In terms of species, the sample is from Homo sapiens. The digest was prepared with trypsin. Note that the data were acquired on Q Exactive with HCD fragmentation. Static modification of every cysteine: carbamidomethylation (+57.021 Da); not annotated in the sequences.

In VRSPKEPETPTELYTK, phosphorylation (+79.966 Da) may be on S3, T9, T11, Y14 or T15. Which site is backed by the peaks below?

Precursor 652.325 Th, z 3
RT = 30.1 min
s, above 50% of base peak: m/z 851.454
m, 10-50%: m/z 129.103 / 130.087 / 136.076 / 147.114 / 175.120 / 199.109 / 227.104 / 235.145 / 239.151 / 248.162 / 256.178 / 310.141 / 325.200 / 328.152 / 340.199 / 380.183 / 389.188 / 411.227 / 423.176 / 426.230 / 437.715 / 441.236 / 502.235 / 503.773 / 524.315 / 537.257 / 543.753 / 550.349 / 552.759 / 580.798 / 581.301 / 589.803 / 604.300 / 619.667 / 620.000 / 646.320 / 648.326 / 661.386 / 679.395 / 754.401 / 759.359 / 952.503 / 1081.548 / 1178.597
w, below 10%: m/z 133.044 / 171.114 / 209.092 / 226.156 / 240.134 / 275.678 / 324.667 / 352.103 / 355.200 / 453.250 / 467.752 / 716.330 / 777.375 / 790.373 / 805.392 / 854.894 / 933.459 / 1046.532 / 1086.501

site: S3 | peptide: VRS(ph)PKEPETPTELYTK. S3 accounts for b(6)++ at 389.188, b(3)+ at 423.176 and y(8)+ at 952.503, which T9 cannot do. The site that agrees with b(3)+ at 423.176, y(7)++ at 426.230 and y(7)+ at 851.454 is S3 and not T11. Ion(s) b(3)+ at 423.176, y(7)++ at 426.230 and y(7)+ at 851.454: match for S3, no match for Y14.

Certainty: 99%
Peak annotations: {"129.103": "y(1)-H2O+", "130.087": "y(1)-NH3+", "136.076": "Y immonium", "147.114": "y(1)+", "171.114": "internal-TP-CO", "199.109": "internal-TP", "209.092": "internal-EP-H2O", "226.156": "internal-PK", "227.104": "internal-EP", "239.151": "b(2)-NH3+", "248.162": "y(2)+", "256.178": "b(2)+", "275.678": "b(5)-H3PO4++", "310.141": "internal-PET-H2O", "324.667": "b(5)++", "325.200": "b(3)-H3PO4+", "328.152": "internal-PET", "340.199": "b(6)-H3PO4++", "355.200": "internal-PKE", "380.183": "b(6)-H2O++", "389.188": "b(6)++", "411.227": "y(3)+", "423.176": "b(3)+", "426.230": "y(7)++", "437.715": "b(7)++", "441.236": "internal-PTEL", "453.250": "b(8)-H3PO4++", "467.752": "y(8)-H2O++", "502.235": "b(8)++", "503.773": "b(9)-H3PO4++", "524.315": "y(4)+", "543.753": "b(9)-H2O++", "550.349": "b(5)-H3PO4+", "552.759": "b(9)++", "580.798": "y(10)-H2O++", "581.301": "y(10)-H2O++ isotope", "589.803": "y(10)++", "604.300": "internal-PTELY", "619.667": "precursor-H3PO4+++", "620.000": "precursor-H3PO4+++ isotope", "646.320": "precursor-H2O+++", "648.326": "b(5)+", "679.395": "b(6)-H3PO4+", "716.330": "b(12)++", "754.401": "y(6)+", "759.359": "b(6)-H2O+", "777.375": "b(6)+", "851.454": "y(7)+", "952.503": "y(8)+", "1081.548": "y(9)+", "1086.501": "b(9)-H2O+", "1178.597": "y(10)+"}